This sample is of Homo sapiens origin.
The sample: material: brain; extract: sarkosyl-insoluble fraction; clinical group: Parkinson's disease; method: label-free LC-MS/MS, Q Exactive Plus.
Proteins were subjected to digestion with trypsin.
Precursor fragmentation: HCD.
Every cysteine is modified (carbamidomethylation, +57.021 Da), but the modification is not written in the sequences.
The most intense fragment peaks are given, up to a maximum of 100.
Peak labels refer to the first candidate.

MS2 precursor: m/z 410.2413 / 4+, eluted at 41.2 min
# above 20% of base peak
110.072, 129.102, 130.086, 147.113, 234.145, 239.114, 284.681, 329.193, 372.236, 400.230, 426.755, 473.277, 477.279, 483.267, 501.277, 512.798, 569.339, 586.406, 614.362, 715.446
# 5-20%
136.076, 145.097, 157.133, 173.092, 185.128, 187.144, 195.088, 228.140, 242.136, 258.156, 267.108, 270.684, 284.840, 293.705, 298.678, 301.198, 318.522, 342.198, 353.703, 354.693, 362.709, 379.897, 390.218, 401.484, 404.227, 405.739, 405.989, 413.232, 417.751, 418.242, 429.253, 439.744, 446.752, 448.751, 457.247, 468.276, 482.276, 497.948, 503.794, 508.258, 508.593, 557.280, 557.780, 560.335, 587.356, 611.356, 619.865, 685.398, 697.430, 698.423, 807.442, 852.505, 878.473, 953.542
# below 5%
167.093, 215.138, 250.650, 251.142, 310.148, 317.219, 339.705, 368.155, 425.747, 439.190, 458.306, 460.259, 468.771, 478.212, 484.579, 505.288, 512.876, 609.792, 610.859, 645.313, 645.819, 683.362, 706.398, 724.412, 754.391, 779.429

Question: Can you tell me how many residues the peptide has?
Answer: 15 amino acid residues.

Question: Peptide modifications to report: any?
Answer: Modifications to report: none.

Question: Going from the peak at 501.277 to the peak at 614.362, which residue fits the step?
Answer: A residue mass of 113.084, that of leucine or isoleucine (L/I), matches the observed gap of 113.085.

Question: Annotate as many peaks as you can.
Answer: 110.072 -> imm. H, 129.102 -> y1-H2O, 130.086 -> y1-NH3, 145.097 -> internal-TA-CO, 147.113 -> y1, 157.133 -> internal-LA-CO, 173.092 -> internal-TA, 185.128 -> internal-LA, 187.144 -> internal-TL-CO, 215.138 -> internal-TL, 239.114 -> internal-TH, 242.136 -> b5-H2O++, 251.142 -> b5++, 258.156 -> b2, 267.108 -> internal-HE, 284.840 -> y7+++, 293.705 -> y5++, 298.678 -> b6-H2O++, 301.198 -> a3, 310.148 -> internal-ATH, 317.219 -> y3, 318.522 -> y8+++, 329.193 -> b3, 342.198 -> y9+++, 368.155 -> internal-THE, 372.236 -> a4, 379.897 -> y10+++, 400.230 -> b4, 405.739 -> precursor-H2O++++, 405.989 -> precursor-NH3++++, 417.751 -> y7-H2O++, 418.242 -> y7-NH3++, 426.755 -> y7++, 439.190 -> internal-ATHE, 468.276 -> y8-H2O++, 468.771 -> y8-NH3++, 477.279 -> y8++, 483.267 -> b5-H2O, 497.948 -> b14+++, 501.277 -> b5, 503.794 -> y9-H2O++, 512.798 -> y9++, 560.335 -> y10-H2O++, 569.339 -> y10++, 586.406 -> y5, 610.859 -> y11-H2O++, 611.356 -> y11-NH3++, 614.362 -> b6, 619.865 -> y11++, 685.398 -> b7, 697.430 -> y6-H2O, 698.423 -> y6-NH3, 715.446 -> y6, 852.505 -> y7, 953.542 -> y8

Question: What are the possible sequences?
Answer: RTAATLATHELRAVK (very high)